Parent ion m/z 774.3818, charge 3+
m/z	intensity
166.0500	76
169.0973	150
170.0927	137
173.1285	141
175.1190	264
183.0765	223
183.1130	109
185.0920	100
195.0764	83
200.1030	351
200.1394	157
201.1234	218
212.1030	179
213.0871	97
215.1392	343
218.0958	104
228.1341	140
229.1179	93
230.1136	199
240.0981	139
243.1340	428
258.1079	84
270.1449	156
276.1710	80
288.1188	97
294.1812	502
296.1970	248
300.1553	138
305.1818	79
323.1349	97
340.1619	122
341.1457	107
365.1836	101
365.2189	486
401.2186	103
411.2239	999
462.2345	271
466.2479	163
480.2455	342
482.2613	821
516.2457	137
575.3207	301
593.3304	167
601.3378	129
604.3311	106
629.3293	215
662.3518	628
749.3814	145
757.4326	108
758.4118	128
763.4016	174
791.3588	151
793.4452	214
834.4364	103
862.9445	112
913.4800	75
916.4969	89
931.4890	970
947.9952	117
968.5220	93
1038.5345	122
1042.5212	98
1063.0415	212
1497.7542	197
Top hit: IETSC[Carbamidomethyl]SLLEQTQPATPSLW[Dioxidation]K
Confidence: speculative, 35%
What each peak is: 215.1392 -> a2, 243.1340 -> b2, 270.1449 -> int(PAT), 365.1836 -> y2, 466.2479 -> y8(2+), 516.2457 -> int(PSLW[Dioxidation]), 662.3518 -> y5, 763.4016 -> y6, 791.3588 -> b7, 834.4364 -> y7, 913.4800 -> y8-H2O, 931.4890 -> y8, 1042.5212 -> y9-NH3

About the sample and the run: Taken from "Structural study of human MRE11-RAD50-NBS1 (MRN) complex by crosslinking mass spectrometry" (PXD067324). Biological source: Homo sapiens. Enzyme used for proteolysis: trypsin. Measurements were performed with Orbitrap Exploris 480 as the instrument. Where isotope peaks gave a fragment's charge, it was converted to its singly charged m/z.